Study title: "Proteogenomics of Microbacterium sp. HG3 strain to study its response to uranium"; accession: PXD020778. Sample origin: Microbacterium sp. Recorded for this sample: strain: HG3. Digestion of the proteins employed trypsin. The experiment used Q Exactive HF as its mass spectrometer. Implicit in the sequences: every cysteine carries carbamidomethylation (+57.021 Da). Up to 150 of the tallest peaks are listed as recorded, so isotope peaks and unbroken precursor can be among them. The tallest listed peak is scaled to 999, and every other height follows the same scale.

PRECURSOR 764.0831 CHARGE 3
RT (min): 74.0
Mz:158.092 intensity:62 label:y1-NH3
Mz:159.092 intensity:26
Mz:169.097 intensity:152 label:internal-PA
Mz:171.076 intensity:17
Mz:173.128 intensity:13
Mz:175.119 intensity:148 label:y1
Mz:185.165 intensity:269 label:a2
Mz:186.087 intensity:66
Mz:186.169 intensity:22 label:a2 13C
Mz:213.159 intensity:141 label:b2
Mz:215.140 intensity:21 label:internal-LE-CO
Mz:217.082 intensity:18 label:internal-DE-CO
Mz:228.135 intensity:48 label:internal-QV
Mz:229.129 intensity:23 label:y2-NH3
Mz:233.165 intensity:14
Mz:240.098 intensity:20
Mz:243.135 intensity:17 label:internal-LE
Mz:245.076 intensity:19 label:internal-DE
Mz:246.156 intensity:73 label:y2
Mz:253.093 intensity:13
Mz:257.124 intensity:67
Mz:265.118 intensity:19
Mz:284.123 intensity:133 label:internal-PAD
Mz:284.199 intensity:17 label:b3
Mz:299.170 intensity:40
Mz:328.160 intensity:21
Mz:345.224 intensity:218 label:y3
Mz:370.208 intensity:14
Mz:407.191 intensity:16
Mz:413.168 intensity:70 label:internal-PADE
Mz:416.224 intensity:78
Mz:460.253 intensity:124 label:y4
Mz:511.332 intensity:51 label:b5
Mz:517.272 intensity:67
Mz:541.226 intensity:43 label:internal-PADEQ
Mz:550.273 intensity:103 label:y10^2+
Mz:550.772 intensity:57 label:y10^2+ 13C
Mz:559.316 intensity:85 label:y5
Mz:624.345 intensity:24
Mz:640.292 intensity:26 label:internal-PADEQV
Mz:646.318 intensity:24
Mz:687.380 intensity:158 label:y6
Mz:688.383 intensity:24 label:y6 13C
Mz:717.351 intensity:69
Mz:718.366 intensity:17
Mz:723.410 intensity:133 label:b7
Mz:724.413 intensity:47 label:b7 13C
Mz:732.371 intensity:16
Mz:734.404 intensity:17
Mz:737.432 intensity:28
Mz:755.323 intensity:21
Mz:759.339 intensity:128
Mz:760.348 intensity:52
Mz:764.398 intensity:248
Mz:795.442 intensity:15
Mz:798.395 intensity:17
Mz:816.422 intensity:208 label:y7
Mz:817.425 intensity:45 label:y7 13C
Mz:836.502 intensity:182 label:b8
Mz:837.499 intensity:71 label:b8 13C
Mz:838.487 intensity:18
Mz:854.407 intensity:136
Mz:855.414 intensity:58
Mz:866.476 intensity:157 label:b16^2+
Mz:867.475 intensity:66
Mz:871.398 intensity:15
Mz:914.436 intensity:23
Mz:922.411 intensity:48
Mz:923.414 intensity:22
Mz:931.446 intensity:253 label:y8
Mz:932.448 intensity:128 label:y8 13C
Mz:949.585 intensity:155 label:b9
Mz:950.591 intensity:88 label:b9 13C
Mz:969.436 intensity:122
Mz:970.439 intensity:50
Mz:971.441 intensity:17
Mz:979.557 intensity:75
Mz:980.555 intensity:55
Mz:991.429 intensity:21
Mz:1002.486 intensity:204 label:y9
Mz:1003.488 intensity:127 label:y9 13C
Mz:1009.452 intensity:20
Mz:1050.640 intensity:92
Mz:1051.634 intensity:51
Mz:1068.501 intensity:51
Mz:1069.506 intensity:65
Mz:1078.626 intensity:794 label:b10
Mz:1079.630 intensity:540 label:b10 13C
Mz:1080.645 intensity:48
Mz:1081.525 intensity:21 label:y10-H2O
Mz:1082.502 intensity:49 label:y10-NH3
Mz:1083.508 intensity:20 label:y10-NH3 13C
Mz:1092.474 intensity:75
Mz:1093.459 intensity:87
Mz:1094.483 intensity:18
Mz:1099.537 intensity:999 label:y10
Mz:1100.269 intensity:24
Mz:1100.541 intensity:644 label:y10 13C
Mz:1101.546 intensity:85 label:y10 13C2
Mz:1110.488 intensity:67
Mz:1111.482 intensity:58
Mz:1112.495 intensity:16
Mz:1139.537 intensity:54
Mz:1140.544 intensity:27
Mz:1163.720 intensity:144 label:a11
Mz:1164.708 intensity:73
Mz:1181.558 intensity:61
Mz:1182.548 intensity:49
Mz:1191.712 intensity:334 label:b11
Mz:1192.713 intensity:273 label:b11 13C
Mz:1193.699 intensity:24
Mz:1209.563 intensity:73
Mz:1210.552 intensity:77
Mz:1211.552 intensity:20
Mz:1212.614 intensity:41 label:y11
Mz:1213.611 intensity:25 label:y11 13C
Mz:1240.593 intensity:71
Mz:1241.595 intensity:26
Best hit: VLAARPDLLELPADEQVDVAR [99%]
Modified residues: none; Error: -2.4 ppm; Cleavages seen: 17 of 20; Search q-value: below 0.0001; Order not shown by the fragments: V1-L2, A4-R5, P6-D7